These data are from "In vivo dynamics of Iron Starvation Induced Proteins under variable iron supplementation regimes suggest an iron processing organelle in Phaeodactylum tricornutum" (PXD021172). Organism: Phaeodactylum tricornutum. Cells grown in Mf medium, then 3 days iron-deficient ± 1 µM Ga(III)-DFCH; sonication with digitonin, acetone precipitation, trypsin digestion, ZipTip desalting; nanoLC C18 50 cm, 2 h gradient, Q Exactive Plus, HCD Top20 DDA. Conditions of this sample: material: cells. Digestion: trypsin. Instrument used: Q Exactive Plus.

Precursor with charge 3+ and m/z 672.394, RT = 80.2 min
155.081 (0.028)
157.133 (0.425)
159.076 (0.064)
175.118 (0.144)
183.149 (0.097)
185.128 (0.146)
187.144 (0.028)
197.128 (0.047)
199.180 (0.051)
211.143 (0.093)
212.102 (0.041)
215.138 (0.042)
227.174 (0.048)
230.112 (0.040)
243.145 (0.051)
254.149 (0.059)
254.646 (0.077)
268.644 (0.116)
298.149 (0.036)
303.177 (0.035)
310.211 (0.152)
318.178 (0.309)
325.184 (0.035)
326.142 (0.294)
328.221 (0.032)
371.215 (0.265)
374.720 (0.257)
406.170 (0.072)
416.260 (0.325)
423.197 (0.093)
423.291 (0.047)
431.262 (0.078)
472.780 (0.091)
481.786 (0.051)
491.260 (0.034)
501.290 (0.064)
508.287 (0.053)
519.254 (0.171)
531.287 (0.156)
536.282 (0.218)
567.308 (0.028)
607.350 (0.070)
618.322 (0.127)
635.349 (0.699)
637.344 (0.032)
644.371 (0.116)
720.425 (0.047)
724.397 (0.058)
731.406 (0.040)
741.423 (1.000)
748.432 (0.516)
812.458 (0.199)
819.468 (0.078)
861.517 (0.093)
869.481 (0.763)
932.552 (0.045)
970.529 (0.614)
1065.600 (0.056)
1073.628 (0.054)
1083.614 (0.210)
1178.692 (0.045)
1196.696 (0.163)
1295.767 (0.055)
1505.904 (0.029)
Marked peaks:
mz,ion
175.118,y1
303.177,y2
416.260,y3
531.287,y4
644.371,y5
741.423,y6
371.215,y6 2+
812.458,y7
869.481,y8
970.529,y9
1083.614,y10
1196.696,y11
1295.767,y12
1505.904,y14
185.128,b2
819.468,b9
932.552,b10
724.397,y6-NH3
1065.600,y10-H2O
1178.692,y11-H2O
157.133,a2
155.081,internal PG
159.076,internal TG
183.149,internal LP-CO
187.144,internal LT-CO
197.128,internal LT-H2O
199.180,internal IL-CO
211.143,internal LP
212.102,internal NP
215.138,internal LT
227.174,internal IL
230.112,internal TGA
310.211,internal PLV
325.184,internal NPL
328.221,internal ILT
423.197,internal PGGNP
536.282,internal PGGNPL
567.308,internal PLDLQ
ID: ALPGGNPLVILTGAPLDLQR
Confidence: high
Explained intensity: 63%
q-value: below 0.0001
Protein match: AAA+ ATPase domain-containing protein (PTTT1_LOCUS62, A0A8J9X0E9)
Location: 216-235
Protein's organism: Phaeodactylum tricornutum
Residues the ladder does not order: A1-L2, P3-N6, P7-L8